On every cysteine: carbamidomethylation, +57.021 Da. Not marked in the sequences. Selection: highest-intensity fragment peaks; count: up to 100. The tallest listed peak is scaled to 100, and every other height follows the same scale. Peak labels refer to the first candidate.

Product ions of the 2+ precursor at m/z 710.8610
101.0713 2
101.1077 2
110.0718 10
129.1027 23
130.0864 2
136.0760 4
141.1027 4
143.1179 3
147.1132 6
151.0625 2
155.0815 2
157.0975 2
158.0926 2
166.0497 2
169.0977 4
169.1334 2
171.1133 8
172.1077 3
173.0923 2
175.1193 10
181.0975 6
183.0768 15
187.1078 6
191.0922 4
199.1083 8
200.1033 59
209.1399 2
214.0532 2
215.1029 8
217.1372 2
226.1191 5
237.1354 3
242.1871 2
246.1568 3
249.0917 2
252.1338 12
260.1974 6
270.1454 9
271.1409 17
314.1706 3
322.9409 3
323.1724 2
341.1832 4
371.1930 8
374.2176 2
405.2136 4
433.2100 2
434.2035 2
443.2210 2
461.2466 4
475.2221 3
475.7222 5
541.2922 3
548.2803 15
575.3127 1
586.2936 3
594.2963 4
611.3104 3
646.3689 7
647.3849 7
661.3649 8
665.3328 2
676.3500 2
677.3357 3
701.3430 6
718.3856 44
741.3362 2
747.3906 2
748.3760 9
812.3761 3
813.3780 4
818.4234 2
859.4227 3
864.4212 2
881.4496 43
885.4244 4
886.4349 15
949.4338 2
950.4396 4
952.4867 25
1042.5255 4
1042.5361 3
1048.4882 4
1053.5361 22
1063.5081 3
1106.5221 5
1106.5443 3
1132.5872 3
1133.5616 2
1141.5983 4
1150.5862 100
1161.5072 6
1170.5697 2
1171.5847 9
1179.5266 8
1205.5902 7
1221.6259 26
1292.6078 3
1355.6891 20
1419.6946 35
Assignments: Imm-Q at 101.0713; Imm-Y at 136.0760; int AP-CO at 141.1027; int GL-CO at 143.1179; int TA-H2O at 155.0815; y1-NH3 at 158.0926; int AP at 169.0977; int GL at 171.1133; a2 at 172.1077; int TA at 173.0923; y1 at 175.1193; int PT-H2O at 181.0975; b2-NH3 at 183.0768; int PT at 199.1083; b2 at 200.1033; y2 at 246.1568; int APT-H2O at 252.1338; int APT at 270.1454; b3 at 271.1409; int APTA at 341.1832; y3 at 374.2176; int AYGL at 405.2136; int PTAY at 433.2100; y4 at 461.2466; y5 at 548.2803; y12++ at 611.3104; y6 at 661.3649; y7 at 718.3856; y8-NH3 at 864.4212; y8 at 881.4496; y9 at 952.4867; y10 at 1053.5361; y11-H2O at 1132.5872; y11-NH3 at 1133.5616; y11 at 1150.5862; y12 at 1221.6259
Putative peptide: AQAPTAYGLSSQAR - firm
Modified residues: none | Theoretical neutral mass: 1419.7106 Da | Error: -2.2 ppm | Intensity explained: 60% | Bonds covered: 12 of 13 | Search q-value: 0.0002 | Protein: Roadblock/LC7 domain protein (SRIMR7_12855, A0ABY3YYB6) | Protein's organism: Streptomyces rimosus | Residues the ladder does not order: A1-Q2

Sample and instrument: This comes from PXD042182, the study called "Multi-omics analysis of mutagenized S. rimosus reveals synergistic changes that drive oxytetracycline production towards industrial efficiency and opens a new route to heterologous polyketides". Sample from Streptomyces rimosus subsp. rimosus. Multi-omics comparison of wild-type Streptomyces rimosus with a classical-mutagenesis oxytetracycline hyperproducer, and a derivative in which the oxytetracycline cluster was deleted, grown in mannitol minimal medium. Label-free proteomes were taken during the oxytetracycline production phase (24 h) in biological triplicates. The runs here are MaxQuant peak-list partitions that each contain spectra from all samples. Recorded for this sample: material: cells. The digesting enzyme was trypsin. The instrument used was Q Exactive HF. Where isotope peaks gave a fragment's charge, it was converted to its singly charged m/z.